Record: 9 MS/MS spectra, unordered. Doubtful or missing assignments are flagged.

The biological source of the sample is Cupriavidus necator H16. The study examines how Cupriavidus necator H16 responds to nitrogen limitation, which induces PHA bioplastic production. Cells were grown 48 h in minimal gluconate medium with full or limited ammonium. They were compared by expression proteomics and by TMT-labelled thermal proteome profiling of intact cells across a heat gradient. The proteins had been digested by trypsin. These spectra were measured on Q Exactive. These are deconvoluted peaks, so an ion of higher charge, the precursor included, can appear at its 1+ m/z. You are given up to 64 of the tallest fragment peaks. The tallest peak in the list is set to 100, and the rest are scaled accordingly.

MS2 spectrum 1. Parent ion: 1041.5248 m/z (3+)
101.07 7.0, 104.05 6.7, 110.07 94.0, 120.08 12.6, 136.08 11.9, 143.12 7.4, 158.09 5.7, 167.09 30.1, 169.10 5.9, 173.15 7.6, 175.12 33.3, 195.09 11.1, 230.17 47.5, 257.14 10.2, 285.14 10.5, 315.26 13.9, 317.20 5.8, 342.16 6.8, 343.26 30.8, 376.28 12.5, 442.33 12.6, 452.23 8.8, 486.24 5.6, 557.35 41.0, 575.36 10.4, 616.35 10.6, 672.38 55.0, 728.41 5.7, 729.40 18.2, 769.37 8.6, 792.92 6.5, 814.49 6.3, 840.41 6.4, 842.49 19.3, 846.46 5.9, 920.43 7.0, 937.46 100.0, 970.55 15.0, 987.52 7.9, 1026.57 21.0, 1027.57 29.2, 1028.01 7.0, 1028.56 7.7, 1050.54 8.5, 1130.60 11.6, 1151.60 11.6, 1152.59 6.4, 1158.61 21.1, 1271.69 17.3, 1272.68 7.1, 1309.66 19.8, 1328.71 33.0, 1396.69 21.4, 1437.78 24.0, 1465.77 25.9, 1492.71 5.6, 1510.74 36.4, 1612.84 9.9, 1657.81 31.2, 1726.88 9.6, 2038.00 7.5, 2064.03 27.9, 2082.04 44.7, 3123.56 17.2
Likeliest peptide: (tmt)-LVDN(deam)GIQGMLGHFNSGTTIPASMVYNR
How sure: high
Peaks accounted for: 937.46 = y8, 110.07 = H immonium, 672.38 = b4, 230.17 = cleaved tag, 557.35 = b3, 1510.74 = y14, 175.12 = y1, 1328.71 = b11, 1657.81 = y15, 343.26 = b1, 167.09 = int(GH-CO), 1027.57 = b8, 1465.77 = b12, 1437.78 = a12, 1396.69 = y13, 1158.61 = b9, 1309.66 = y12, 842.49 = b6, 729.40 = b5, 1271.69 = b10, 970.55 = b7, 315.26 = a1, 442.33 = b2, 120.08 = F immonium, 136.08 = Y immonium, 1151.60 = y10, 195.09 = int(GH), 285.14 = int(HF), 257.14 = int(HF-CO), 1612.84 = b13, 1726.88 = b14, 452.23 = y3, 769.37 = y6, 1050.54 = y9, 1028.01 = b18-H2O^2, 101.07 = Q immonium, 920.43 = y8-NH3, 342.16 = int(GHF), 104.05 = M immonium, 840.41 = y7, 814.49 = a6, 169.10 = int(PA), 158.09 = y1-NH3, 486.24 = int(PASMV)

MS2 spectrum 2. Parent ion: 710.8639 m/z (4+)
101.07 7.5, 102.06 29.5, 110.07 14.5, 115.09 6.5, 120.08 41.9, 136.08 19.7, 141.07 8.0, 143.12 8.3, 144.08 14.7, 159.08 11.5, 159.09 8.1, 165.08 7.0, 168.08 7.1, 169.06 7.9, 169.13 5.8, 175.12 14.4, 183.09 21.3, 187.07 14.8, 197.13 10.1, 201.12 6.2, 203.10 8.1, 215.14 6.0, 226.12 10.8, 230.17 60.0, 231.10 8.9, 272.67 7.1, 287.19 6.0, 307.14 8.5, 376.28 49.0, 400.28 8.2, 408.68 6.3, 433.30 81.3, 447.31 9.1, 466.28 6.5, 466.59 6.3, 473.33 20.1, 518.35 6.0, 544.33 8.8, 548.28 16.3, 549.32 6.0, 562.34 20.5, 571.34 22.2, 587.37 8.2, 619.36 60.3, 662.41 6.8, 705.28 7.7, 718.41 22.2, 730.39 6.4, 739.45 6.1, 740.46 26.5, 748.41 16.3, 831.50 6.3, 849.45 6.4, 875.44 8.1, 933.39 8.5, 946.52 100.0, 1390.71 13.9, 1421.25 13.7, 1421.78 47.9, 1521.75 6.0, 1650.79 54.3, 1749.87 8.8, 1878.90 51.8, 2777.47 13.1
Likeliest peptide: (tmt)-GIGNFLDP(ox)H(cam)HMEVELTEGEGK(tmt)
How sure: very low
Competing matches: (tmt)-GIGNFLDPH(cam)H(ox)MEVELTEGEGK(tmt) (very low)
The site of the modification is ambiguous.
Peaks accounted for under the best match: 946.52 = b7, 433.30 = y2, 619.36 = y4, 230.17 = cleaved tag, 1650.79 = b12, 1878.90 = b14, 376.28 = y1, 120.08 = F immonium, 102.06 = E immonium, 571.34 = b4, 718.41 = b5, 562.34 = y3, 748.41 = y5, 187.07 = int(EG), 110.07 = H immonium, 1390.71 = b10, 159.08 = int(EG-CO), 197.13 = int(LT-H2O), 231.10 = int(TE), 544.33 = y3-H2O, 1749.87 = b13, 400.28 = b2, 875.44 = b13^2, 203.10 = int(TE-CO), 169.06 = int(EG-H2O), 705.28 = int(P(ox)H(cam)HME), 272.67 = y3-H2O^2, 849.45 = y6, 730.39 = y5-H2O, 831.50 = b6, 287.19 = b1, 215.14 = int(LT), 1521.75 = b11

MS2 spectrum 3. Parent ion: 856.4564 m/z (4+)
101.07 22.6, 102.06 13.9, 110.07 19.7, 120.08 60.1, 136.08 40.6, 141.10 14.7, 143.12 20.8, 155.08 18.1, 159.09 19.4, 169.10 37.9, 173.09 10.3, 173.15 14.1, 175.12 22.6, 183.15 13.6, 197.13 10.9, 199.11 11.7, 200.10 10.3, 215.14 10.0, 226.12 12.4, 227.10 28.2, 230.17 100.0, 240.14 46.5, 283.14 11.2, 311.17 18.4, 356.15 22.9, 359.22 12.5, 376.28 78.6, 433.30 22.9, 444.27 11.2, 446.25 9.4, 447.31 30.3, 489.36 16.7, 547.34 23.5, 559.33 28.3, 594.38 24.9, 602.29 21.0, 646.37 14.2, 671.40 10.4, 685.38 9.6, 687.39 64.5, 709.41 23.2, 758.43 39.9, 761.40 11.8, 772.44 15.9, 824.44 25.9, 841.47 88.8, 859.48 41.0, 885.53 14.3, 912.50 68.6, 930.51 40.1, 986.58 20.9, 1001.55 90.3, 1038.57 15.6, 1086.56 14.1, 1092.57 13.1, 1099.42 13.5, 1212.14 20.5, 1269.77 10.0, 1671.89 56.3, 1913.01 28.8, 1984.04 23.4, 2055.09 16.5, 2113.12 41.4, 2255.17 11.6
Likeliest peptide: (tmt)-ESLQATAAPAAAGAAIEPIADTITIDDFAK(tmt), carrying a sodium ion in place of a proton (+21.982 Da) at an undetermined site
How sure: fairly high
Peaks accounted for: 230.17 = cleaved tag, 1001.55 = b8, 841.47 = b6-H2O, 376.28 = y1, 912.50 = b7-H2O, 687.39 = b4, 120.08 = F immonium, 240.14 = int(AAP), 859.48 = b6, 930.51 = b7, 758.43 = b5, 169.10 = int(AP), 447.31 = y2, 1913.01 = y15, 559.33 = b3, 824.44 = y5, 594.38 = y3, 1984.04 = y16, 709.41 = y4, 101.07 = Q immonium, 311.17 = int(AAPA), 155.08 = int(AT-H2O), 2055.09 = y17, 1038.57 = y7, 141.10 = int(AP-CO), 102.06 = E immonium, 359.22 = b1, 197.13 = int(TI-H2O), 200.10 = int(QA), 173.09 = int(AT), 215.14 = int(TI), 446.25 = b2

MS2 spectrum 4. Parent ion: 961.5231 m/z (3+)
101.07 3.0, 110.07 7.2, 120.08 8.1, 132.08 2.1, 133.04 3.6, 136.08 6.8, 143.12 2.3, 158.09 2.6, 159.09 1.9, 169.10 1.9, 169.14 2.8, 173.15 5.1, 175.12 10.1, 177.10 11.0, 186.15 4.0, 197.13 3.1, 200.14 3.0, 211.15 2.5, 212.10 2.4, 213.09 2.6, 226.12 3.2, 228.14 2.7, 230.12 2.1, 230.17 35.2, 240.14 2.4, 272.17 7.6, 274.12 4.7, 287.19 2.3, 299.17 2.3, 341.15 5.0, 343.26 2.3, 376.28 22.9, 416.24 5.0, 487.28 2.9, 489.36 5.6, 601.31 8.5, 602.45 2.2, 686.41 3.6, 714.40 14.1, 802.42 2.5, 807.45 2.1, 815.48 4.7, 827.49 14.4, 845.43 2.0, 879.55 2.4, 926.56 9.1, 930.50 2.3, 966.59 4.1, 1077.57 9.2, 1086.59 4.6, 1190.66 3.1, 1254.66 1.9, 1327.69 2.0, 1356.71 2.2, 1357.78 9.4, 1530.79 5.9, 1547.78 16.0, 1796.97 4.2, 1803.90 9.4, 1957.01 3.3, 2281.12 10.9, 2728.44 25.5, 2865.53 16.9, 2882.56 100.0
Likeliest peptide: (tmt)-GEANLLVC(cam)PNIDAANISYNLLK(tmt), carrying a sodium ion in place of a proton (+21.982 Da) at an undetermined site
How sure: fairly high
Peaks accounted for: 2882.56 = precursor, 230.17 = cleaved tag, 376.28 = y1, 1547.78 = b12, 827.49 = b6, 714.40 = b5, 2281.12 = b19, 1803.90 = b15, 926.56 = b7, 601.31 = b4, 136.08 = Y immonium, 489.36 = y2, 416.24 = b2, 1086.59 = b8, 1796.97 = y14, 966.59 = y6, 686.41 = a5, 133.04 = C(cam) immonium, 1957.01 = y15, 487.28 = b3, 879.55 = y5, 299.17 = int(ANL), 287.19 = b1, 602.45 = y3

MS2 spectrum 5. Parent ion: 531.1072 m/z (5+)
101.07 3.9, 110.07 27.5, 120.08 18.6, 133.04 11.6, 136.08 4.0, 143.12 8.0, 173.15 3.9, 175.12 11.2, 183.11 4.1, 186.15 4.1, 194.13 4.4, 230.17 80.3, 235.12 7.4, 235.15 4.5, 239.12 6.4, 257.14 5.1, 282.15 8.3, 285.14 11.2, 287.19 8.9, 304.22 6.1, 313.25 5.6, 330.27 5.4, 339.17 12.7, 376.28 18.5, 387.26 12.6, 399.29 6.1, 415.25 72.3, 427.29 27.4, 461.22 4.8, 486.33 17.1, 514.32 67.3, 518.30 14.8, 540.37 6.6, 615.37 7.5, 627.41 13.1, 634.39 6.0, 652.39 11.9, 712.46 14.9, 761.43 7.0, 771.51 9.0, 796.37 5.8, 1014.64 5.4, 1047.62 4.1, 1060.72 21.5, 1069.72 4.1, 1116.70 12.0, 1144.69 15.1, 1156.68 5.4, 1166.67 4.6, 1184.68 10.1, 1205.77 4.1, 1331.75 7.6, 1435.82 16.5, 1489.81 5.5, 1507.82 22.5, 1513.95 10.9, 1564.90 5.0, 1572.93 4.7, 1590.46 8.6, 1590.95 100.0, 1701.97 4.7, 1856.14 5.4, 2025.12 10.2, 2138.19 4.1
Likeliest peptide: (tmt)-GQVLC(cam)K(tmt)PGSIK(tmt)PHTHFTG
How sure: fairly high
Peaks accounted for: 230.17 = cleaved tag, 415.25 = b2, 514.32 = b3, 110.07 = H immonium, 1507.82 = y12, 120.08 = F immonium, 486.33 = a3, 1144.69 = b6, 712.46 = int(PGSIK(tmt)), 627.41 = b4, 387.26 = a2, 1116.70 = a6, 133.04 = C(cam) immonium, 2025.12 = y14, 287.19 = b1, 796.37 = y7, 1489.81 = y12-H2O, 1856.14 = b11, 461.22 = y4, 2138.19 = y15, 101.07 = Q immonium

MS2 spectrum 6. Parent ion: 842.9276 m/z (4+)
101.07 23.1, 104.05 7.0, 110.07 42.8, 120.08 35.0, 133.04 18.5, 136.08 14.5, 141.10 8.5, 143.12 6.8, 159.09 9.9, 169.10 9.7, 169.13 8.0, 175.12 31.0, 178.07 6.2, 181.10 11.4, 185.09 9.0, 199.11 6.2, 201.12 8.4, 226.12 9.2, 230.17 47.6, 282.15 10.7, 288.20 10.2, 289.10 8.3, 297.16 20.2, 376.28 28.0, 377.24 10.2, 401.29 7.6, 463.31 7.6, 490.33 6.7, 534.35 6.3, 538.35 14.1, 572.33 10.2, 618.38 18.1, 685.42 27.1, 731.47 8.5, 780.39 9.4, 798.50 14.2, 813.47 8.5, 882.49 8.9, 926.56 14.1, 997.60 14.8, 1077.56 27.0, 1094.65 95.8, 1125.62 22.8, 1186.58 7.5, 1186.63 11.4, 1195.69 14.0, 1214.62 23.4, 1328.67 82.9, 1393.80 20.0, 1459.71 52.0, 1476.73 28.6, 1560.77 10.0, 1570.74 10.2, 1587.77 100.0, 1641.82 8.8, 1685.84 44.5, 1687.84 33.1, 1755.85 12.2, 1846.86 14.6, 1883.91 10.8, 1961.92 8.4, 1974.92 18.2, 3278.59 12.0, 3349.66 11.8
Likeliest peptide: (tmt)-FLQLC(cam)ADHNMQVC(cam)Q(deam)PTTPAQIFHLLR
How sure: low
Competing matches: (tmt)-FLQLC(cam)ADHNMQVC(cam)QPTTPAQIFHLLR via the M+1 peak (very low); (tmt)-FLQLC(cam)ADHNMQ(deam)VC(cam)QPTTPAQIFHLLR (very low)
A deamidated peptide is hard to tell from a heavier isotope of the unmodified one.
Peaks accounted for under the best match: 1587.77 = b11, 1094.65 = y9, 1328.67 = b9, 1459.71 = b10, 230.17 = cleaved tag, 110.07 = H immonium, 120.08 = F immonium, 175.12 = y1, 685.42 = y5, 1077.56 = b7, 1214.62 = b8, 101.07 = Q immonium, 297.16 = int(PAQ), 1393.80 = y12, 133.04 = C(cam) immonium, 618.38 = b3, 997.60 = y8, 1846.86 = b13, 798.50 = y6, 538.35 = y4, 926.56 = y7, 1195.69 = y10, 1186.63 = a8, 181.10 = int(PT-H2O), 377.24 = b1, 1570.74 = b11-NH3, 288.20 = y2, 169.10 = int(PA), 731.47 = b4, 141.10 = int(PA-CO), 401.29 = y3, 1186.58 = b18^2, 104.05 = M immonium, 490.33 = b2, 199.11 = int(PT)

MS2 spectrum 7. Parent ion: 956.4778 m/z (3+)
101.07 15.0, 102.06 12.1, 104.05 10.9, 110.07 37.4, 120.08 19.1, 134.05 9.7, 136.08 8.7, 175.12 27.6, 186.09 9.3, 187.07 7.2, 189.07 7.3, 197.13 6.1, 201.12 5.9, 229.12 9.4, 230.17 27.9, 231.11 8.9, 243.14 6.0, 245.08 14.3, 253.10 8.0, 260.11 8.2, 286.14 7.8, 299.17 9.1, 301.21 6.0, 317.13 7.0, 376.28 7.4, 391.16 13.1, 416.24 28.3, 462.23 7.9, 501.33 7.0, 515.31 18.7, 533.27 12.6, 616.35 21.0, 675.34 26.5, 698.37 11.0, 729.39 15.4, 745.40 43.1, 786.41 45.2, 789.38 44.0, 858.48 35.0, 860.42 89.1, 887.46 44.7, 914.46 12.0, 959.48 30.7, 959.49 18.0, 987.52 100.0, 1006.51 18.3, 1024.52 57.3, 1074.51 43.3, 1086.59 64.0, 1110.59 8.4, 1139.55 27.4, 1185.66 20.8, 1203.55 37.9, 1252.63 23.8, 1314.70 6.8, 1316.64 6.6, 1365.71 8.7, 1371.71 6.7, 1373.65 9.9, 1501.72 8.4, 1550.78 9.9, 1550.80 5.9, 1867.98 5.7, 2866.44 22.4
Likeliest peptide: (tmt)-ADVC(cam)NAVDELGQLLDHTGPVAASER via the M+1 peak
How sure: high
Peaks accounted for: 860.42 = b6, 1024.52 = y10, 786.41 = y8, 887.46 = y9, 789.38 = b5, 1074.51 = b8, 1203.55 = b9, 110.07 = H immonium, 959.48 = b7, 416.24 = b2, 230.17 = cleaved tag, 175.12 = y1, 1139.55 = y11, 675.34 = b4, 1252.63 = y12, 2866.44 = precursor, 515.31 = b3, 1006.51 = y10-H2O, 729.39 = y7, 101.07 = Q immonium, 245.08 = int(DE), 533.27 = y5, 102.06 = E immonium, 1373.65 = b11, 229.12 = int(LD), 186.09 = int(NA), 299.17 = int(LGQ), 1365.71 = y13, 1501.72 = b12, 260.11 = int(VC(cam)), 253.10 = int(DH), 462.23 = y4, 286.14 = int(AVD), 1316.64 = b10, 197.13 = int(PV), 301.21 = b1, 243.14 = int(EL), 1550.80 = y15, 201.12 = int(LD-CO)

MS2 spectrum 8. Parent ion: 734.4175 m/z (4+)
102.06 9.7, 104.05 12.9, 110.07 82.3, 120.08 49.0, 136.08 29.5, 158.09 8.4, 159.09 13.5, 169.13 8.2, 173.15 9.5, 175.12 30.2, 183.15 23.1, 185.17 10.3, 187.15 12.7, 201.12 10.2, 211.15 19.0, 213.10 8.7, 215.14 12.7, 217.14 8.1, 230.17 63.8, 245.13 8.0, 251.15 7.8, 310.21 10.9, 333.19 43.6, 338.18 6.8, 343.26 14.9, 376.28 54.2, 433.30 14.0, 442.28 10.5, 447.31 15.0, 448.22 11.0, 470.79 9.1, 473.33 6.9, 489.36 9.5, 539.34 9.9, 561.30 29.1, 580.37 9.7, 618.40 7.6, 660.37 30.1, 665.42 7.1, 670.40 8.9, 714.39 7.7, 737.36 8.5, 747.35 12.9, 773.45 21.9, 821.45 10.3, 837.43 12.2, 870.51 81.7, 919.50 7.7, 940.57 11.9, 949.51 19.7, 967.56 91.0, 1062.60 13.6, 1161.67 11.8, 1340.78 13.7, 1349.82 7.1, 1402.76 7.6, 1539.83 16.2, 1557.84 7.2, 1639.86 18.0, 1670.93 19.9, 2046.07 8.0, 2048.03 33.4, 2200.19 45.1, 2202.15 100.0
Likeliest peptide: TLAAHGADVLLVTASHLPSIPPLVIDTGR
How sure: high
Peaks accounted for: 967.56 = y9, 110.07 = H immonium, 870.51 = y8, 333.19 = y3, 175.12 = y1, 660.37 = y6, 561.30 = y5, 183.15 = int(LP-CO), 773.45 = y7, 1670.93 = b17, 949.51 = b10, 211.15 = int(LP), 1539.83 = b16-H2O, 1062.60 = b11, 215.14 = b2, 187.15 = a2, 1161.67 = b12, 448.22 = y4, 310.21 = int(PLV), 201.12 = int(VT), 737.36 = b8, 158.09 = y1-NH3, 251.15 = int(HL), 1402.76 = b15-H2O, 1557.84 = b16, 338.18 = int(SHL)

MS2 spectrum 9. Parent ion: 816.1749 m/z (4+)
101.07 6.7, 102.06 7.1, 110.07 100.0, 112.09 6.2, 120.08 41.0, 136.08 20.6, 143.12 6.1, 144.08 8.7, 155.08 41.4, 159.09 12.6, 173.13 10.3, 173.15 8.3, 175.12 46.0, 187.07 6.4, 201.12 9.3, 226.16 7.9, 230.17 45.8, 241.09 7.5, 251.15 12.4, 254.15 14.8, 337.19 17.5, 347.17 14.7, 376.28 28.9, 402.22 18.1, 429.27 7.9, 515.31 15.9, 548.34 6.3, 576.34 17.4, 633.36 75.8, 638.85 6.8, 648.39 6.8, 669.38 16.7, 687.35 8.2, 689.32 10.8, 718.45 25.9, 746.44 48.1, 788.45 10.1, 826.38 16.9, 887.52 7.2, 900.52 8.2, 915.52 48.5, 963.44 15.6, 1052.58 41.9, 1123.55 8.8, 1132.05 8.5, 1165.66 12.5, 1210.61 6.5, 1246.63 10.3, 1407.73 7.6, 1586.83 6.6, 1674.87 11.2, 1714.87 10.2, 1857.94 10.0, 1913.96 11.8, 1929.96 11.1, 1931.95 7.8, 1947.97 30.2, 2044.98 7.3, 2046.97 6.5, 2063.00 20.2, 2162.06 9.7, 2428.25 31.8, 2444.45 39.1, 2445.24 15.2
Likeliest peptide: (tmt)-GDIPGFVHLYAGEEAAGVGILHHLNDGDR via the M+3 peak
How sure: fairly high
Peaks accounted for: 110.07 = H immonium, 915.52 = b7, 175.12 = y1, 230.17 = cleaved tag, 1052.58 = b8, 120.08 = F immonium, 136.08 = Y immonium, 402.22 = b2, 826.38 = y7, 669.38 = b5, 515.31 = b3, 963.44 = y8, 347.17 = y3, 1165.66 = b9, 1913.96 = b17, 689.32 = y6, 1246.63 = y11, 1714.87 = b14, 887.52 = a7, 102.06 = E immonium, 112.09 = R-NH3 immonium